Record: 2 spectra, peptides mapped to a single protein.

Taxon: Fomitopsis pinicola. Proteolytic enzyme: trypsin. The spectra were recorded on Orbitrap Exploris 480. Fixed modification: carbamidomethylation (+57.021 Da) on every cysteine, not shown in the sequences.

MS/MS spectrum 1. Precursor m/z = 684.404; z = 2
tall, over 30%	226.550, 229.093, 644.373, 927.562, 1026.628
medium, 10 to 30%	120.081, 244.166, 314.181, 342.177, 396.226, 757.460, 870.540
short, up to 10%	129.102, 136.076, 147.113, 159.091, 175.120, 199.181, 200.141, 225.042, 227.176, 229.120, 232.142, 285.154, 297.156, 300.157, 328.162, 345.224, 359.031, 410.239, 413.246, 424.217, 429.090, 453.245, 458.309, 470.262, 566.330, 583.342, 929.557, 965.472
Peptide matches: {"GGNLVGLLGELLGR": "firm"}
Explained peaks:
175.120	y1
232.142	y2
345.224	y3
458.309	y4
644.373	y6
757.460	y7
870.540	y8
927.562	y9
1026.628	y10
229.093	b3
342.177	b4
424.217	b5-NH3
314.181	a4
199.181	int(LL-CO)
227.176	int(LL)
285.154	int(GNL)
300.157	int(LGE)

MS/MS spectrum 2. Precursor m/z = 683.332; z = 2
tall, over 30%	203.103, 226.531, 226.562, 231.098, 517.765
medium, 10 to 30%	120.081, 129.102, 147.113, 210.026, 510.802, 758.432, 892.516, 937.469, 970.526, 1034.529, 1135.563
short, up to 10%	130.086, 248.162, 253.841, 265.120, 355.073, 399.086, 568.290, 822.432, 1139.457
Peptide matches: {"TETPDLNM(ox)TVTK": "firm"}
Explained peaks:
147.113	y1
248.162	y2
822.432	y7
937.469	y8
1034.529	y9
517.765	y9^2
1135.563	y10
568.290	y10^2
231.098	b2
129.102	y1-H2O
130.086	y1-NH3
970.526	y9-CH4SO
203.103	a2

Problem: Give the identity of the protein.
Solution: Pyruvate dehydrogenase E1 component subunit alpha (FOMPIDRAFT_1032244, S8E0E0, Fomitopsis schrenkii).

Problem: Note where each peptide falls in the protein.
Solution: TETPDLNMTVTK (56-67), GGNLVGLLGELLGR (137-150).

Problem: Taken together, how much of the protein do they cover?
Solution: Covered: 26 of 400 residues = 6%.